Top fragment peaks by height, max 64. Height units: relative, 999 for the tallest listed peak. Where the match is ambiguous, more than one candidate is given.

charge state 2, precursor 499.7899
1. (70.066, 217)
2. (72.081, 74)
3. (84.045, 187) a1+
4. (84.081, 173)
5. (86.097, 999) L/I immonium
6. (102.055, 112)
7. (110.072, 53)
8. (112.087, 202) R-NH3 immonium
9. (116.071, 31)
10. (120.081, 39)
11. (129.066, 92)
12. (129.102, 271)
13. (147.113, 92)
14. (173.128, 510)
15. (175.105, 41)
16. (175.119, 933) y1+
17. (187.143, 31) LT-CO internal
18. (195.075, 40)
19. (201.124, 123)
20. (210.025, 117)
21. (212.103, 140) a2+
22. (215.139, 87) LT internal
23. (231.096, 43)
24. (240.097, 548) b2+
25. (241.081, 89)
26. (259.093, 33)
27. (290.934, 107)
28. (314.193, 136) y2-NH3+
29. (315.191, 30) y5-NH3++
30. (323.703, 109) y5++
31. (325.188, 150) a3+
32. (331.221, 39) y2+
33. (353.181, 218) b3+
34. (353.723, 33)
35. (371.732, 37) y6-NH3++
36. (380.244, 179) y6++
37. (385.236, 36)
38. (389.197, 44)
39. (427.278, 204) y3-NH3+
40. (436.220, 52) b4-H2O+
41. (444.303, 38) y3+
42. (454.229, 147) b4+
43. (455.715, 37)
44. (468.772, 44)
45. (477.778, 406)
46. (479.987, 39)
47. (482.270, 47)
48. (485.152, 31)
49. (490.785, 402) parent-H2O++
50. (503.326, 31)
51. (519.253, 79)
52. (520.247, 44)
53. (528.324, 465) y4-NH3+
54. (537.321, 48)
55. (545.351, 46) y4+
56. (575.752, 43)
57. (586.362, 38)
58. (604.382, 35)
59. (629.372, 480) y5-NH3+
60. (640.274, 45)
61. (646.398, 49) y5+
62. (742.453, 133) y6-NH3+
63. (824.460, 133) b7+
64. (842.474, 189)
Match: (-17.03)-QQLTTLRR (prob. 99%)
Mods: cyclisation to pyroglutamate on the N-terminus
Matched intensity: 64%
Backbone bonds with an ion: 6 of 7
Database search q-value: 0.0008
Species: Drosophila melanogaster
Precursor neutral mass: 997.565 Da
Residues the ladder does not order: Q1-Q2

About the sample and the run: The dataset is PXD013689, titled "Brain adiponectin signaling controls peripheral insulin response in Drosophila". Species of origin: Drosophila melanogaster. Experimental condition: material: whole larvae lysate; extract: anti-Myc immunoprecipitation. Enzyme: trypsin. The instrument used was Q Exactive.